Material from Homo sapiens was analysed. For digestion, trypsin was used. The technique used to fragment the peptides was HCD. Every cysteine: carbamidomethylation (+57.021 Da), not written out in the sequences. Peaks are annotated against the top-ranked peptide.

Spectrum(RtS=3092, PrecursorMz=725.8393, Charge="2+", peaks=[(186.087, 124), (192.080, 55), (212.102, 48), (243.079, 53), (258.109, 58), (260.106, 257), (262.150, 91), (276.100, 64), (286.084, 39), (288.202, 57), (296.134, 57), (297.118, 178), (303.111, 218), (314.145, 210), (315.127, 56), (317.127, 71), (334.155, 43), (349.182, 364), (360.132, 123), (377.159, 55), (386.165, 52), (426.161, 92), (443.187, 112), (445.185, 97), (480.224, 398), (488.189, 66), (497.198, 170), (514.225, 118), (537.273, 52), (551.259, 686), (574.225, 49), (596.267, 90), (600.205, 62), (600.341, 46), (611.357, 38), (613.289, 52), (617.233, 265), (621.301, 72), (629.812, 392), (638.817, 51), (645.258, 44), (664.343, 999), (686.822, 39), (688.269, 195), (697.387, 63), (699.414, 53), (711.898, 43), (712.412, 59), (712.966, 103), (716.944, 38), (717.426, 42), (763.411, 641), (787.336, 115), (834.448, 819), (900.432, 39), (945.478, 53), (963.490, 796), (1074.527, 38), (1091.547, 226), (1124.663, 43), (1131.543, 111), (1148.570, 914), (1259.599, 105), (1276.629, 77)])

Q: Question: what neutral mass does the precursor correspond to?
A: Applying (m/z − 1.00728) × 2 yields 1449.664 Da.

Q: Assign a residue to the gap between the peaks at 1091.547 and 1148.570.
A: The gap comes to 57.023. The residue that fits is glycine (G), residue mass 57.021.

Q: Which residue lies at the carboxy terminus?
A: Arginine, symbol R.

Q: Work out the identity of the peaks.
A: 186.087: int(QG); 258.109: int(QE); 262.150: y2; 286.084: b2-NH3; 297.118: int(GQE-H2O); 303.111: b2; 314.145: int(QGQ); 315.127: int(GQE); 349.182: y3; 360.132: b3; 386.165: int(GQEA); 443.187: int(QGQE); 480.224: y4; 488.189: b4; 537.273: y10-H2O²⁺; 551.259: y5; 600.205: b5-NH3; 617.233: b5; 629.812: y12-H2O²⁺; 638.817: y12²⁺; 664.343: y6; 688.269: b6; 763.411: y7; 787.336: b7; 834.448: y8; 945.478: y9-H2O; 963.490: y9; 1074.527: y10-NH3; 1091.547: y10; 1131.543: y11-NH3; 1148.570: y11; 1259.599: y12-NH3; 1276.629: y12

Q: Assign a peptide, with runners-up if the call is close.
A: [Carbamyl]-MQGQEAVLAMSSR
Match probability: 99%

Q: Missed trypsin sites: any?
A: Missed sites: 0.

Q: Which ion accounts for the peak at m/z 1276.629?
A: m/z 1276.629: y12, the last 12 residues (QGQEAVLAMSSR), charge 1+.

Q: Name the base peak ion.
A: Identity of m/z 664.343: y6 - the last 6 residues (LAMSSR), charge 1+.

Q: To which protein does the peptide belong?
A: Splicing factor 3B subunit 3 (SF3B3, Q15393), residues 706 to 718.